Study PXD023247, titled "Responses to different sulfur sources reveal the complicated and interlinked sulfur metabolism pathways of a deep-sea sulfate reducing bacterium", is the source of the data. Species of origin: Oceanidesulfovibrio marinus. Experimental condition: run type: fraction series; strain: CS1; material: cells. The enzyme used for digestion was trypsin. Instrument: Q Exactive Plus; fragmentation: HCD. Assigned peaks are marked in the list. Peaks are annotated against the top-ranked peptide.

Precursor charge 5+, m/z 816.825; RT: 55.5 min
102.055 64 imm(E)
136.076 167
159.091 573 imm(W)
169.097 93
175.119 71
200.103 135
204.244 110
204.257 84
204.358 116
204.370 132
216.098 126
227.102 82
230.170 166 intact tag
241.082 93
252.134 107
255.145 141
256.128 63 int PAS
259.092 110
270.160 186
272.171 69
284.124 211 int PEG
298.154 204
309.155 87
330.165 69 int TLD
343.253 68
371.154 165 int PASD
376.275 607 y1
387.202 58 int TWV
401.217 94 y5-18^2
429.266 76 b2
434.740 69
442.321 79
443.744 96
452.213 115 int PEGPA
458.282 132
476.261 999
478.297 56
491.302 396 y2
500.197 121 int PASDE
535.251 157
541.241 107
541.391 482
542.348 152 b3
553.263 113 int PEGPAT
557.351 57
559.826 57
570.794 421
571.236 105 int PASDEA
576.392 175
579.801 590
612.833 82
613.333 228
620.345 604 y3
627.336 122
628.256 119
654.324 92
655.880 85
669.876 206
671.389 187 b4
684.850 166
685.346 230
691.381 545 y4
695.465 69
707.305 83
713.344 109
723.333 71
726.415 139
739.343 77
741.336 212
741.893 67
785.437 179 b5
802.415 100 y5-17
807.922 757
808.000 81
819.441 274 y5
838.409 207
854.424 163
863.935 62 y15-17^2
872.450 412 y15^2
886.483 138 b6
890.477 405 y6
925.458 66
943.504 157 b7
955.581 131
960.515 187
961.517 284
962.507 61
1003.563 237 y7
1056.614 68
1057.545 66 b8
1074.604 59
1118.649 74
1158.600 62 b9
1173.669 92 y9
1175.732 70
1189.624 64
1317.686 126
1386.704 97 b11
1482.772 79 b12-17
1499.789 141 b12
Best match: (+229.16)-AQIENTGNTLDLPEGPATWVPASDEAGLLAQAEDK(+229.16)
Chance of being right: 0.99
Molecular formula: C172[13C]8H285N43[15N]2O62; Theoretical neutral mass: 4079.0741 Da